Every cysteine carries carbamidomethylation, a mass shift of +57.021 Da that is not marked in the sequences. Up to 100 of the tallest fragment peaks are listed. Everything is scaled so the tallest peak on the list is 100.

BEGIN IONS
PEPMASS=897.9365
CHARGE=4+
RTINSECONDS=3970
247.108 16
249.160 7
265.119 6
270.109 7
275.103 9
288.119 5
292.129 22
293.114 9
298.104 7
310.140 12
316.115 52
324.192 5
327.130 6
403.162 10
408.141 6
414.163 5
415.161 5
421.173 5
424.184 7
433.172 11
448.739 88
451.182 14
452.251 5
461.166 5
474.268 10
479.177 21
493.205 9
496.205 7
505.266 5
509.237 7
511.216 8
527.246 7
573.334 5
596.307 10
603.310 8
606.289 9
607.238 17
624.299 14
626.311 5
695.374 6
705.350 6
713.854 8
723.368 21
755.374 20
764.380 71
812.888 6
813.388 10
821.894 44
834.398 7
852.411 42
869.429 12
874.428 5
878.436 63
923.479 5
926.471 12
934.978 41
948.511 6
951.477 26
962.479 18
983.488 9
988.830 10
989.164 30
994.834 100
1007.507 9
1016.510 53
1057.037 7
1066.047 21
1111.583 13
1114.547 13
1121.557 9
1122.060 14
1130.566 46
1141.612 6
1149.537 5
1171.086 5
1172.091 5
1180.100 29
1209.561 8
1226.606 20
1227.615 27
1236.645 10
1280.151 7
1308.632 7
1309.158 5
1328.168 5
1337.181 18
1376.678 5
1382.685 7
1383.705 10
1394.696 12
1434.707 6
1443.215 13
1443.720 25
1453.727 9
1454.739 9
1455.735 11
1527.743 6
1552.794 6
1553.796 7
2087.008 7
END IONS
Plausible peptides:
1. ADEYQPPDGGSLVEVYLLDTSIQSDHREIEGR [confident, 99%]
Formula: C154H238N42O57
Precursor error: +4.3 ppm
Intensity explained: 70%
Cleavages seen: 20 of 31
Source protein: Proprotein convertase subtilisin/kexin type 9 (PCSK9, Q8NBP7)
Order taken from the database: A1-E3, S21-D25, H26-R27, I29-R32
Matched peaks: 265.119 int. EY-CO, 270.109 int. PDG, 275.103 int. EY-H2O, 288.119 a3, 292.129 int. YQ, 293.114 int. EY, 298.104 b3-H2O, 310.140 int. PPD, 316.115 b3, 327.130 int. PDGG, 403.162 int. EYQ-H2O, 408.141 int. DEY, 414.163 int. PDGGS, 421.173 int. EYQ, 424.184 int. PPDGG, 448.739 y7²⁺, 451.182 a4, 461.166 b4-H2O, 474.268 y4, 479.177 b4, 505.266 int. EVYL, 511.216 int. PPDGGS, 527.246 int. PDGGSL, 603.310 y5, 607.238 b5, 705.350 y12-NH3²⁺, 713.854 y12²⁺, 755.374 y13-H2O²⁺, 764.380 y13²⁺, 812.888 y14-H2O²⁺, 813.388 y14-NH3²⁺, 821.894 y14²⁺, 869.429 y15-H2O²⁺, 878.436 y15²⁺, 926.471 y16-NH3²⁺, 934.978 y16²⁺, 962.479 y26³⁺, 994.834 y27³⁺, 1007.507 y17-H2O²⁺, 1016.510 y17²⁺, 1057.037 y18-H2O²⁺, 1066.047 y18²⁺, 1121.557 y19-H2O²⁺, 1122.060 y19-NH3²⁺, 1130.566 y19²⁺, 1171.086 y20-H2O²⁺, 1180.100 y20²⁺, 1209.561 y10-NH3, 1236.645 y21²⁺, 1280.151 y22²⁺, 1328.168 y24-H2O²⁺, 1337.181 y24²⁺, 1394.696 y25²⁺, 1434.707 y26-NH3²⁺, 1443.215 y26²⁺, 1443.720 y26²⁺ isotope, 1527.743 y13

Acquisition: Derived from Homo sapiens. Peptides were produced with trypsin as the protease. The data come from Q Exactive HF.